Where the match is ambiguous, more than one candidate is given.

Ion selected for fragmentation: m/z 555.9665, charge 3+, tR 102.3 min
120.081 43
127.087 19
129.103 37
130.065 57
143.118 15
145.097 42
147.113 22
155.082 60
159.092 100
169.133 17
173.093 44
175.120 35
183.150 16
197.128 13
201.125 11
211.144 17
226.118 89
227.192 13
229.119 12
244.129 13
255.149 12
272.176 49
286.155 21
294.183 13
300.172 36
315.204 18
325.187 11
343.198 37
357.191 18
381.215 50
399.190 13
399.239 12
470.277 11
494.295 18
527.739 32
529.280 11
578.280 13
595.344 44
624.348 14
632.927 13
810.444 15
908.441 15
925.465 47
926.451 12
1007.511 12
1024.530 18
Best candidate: ATAVWLVDNTTLSFK
Confidence in the match: high, 99%
Mods: none
Molecular formula: C77H120N18O23
Protein's organism: Paracoccus denitrificans
Observed mass: 1664.878 Da
Order taken from the database: A1-T2, N9-T10
Ions assigned: 147.113 = y1, 294.183 = y2, 381.215 = y3, 494.295 = y4, 595.344 = y5, 810.444 = y7, 925.465 = y8, 1024.530 = y9, 173.093 = b2, 244.129 = b3, 343.198 = b4, 529.280 = b5, 129.103 = y1-H2O, 908.441 = y8-NH3, 1007.511 = y9-NH3, 155.082 = b2-H2O, 226.118 = b3-H2O, 325.187 = b4-H2O, 624.348 = b6-H2O, 145.097 = a2, 315.204 = a4, 201.125 = internal LS, 272.176 = internal WL-CO, 286.155 = internal VW, 300.172 = internal WL, 357.191 = internal AVW, 399.239 = internal VWL, 470.277 = internal AVWL, 120.081 = Imm-F, 159.092 = Imm-W

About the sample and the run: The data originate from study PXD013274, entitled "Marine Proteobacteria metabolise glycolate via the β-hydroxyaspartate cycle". Organism of origin: Paracoccus denitrificans PD1222. Conditions of this sample: strain: PD1222; material: cells; time: mid-exponential phase; extract: SDS lysate, tryptic peptides (SP3). Enzymatic digestion was performed using trypsin. Instrument: Q Exactive.